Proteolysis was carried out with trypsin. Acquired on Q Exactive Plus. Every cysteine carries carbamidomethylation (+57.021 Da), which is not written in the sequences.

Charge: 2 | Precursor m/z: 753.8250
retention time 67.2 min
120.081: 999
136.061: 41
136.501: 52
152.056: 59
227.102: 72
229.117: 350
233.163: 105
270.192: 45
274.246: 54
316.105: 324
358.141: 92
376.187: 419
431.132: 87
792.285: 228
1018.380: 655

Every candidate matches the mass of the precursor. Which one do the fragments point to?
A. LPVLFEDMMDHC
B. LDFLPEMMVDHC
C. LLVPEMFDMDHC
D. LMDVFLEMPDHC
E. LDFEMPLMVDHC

B, sequence LDFLPEMMVDHC. The number of matched b and y ions is 2 for A, 6 for B, 2 for C, 2 for D and 4 for E.

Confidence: 99%
Annotation:
mz,ion
120.08,imm(F)
227.10,internal PE
229.12,b2
316.11,y2
358.14,internal PEM
376.19,b3
431.13,y3
792.29,y6
1018.38,y8